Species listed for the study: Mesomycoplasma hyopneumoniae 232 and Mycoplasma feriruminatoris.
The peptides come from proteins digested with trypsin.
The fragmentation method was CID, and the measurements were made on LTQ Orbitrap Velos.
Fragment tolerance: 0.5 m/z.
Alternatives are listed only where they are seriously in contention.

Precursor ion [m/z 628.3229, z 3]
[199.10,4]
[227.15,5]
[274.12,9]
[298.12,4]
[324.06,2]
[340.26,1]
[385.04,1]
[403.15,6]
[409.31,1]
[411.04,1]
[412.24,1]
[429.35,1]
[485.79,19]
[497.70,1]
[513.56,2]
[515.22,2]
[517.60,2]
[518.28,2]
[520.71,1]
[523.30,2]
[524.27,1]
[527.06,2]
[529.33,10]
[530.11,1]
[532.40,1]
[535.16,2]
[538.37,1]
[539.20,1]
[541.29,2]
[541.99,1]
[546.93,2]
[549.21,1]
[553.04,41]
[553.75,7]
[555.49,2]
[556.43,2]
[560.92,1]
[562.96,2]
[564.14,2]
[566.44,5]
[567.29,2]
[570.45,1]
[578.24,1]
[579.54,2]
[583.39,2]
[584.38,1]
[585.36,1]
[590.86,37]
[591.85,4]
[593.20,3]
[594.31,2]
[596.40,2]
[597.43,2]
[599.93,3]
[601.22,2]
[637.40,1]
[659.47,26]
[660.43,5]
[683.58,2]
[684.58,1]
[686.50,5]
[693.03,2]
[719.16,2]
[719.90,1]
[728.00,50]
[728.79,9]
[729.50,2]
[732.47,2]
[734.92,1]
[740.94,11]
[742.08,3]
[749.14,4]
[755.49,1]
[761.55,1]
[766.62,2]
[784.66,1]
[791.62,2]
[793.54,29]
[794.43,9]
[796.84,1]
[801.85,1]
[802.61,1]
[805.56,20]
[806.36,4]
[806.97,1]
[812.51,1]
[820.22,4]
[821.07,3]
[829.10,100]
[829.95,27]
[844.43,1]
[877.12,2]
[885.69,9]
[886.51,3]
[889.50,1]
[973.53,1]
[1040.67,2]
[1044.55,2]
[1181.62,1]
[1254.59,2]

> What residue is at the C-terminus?
Residue: arginine (R).

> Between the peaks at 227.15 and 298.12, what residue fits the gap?
Difference 70.97, in line with alanine (A) (residue mass 71.04).

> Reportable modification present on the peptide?
No modification to report.

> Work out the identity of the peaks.
274.12: y2; 403.15: y3; 659.47: y11²⁺; 728.00: y12²⁺; 485.79: y12³⁺; 793.54: y13²⁺; 529.33: y13³⁺; 829.10: y14²⁺; 553.04: y14³⁺; 885.69: y15²⁺; 590.86: y15³⁺; 227.15: b2; 298.12: b3; 740.94: b13²⁺; 805.56: b14²⁺; 199.10: a2

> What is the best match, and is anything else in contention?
{"ILAMHANSREEIDEVR": "90%"}